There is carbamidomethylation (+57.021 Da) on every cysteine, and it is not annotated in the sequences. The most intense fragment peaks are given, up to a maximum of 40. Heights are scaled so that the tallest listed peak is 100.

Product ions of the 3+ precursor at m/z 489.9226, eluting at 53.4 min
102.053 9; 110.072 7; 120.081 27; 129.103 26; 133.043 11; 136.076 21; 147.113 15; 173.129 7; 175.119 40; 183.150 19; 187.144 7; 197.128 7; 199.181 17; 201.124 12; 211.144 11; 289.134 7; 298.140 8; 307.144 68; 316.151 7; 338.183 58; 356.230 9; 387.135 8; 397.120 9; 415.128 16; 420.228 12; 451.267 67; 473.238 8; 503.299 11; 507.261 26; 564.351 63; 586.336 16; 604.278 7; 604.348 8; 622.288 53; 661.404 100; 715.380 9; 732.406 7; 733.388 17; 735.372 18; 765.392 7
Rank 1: KNLFTELDSICK
Conf.: almost certain
Chemical formula: C64H106N16O21S; Explained intensity: 42%; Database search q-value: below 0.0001; From protein: 3-hydroxybutyryl-CoA dehydrogenase (hbd, A0A0B7GU11); Order not fixed by the main ion series: K1-L3
Peak annotations:
  147.113 y_1
  307.144 y_2
  420.228 y_3
  507.261 y_4
  622.288 y_5
  735.372 y_6
  356.230 b_3
  503.299 b_4
  604.348 b_5
  733.388 b_6
  129.103 y_1-H2O
  289.134 y_2-H2O
  604.278 y_5-H2O
  586.336 b_5-H2O
  715.380 b_6-H2O
  298.140 int(LDS-H2O)
  316.151 int(LDS)
  120.081 immonium F
  133.043 immonium C(cam)

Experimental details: Conditions of this sample: organism: Treponema phagedenis; material: cell pellet. Digest: trypsin. Which instrument? Q Exactive.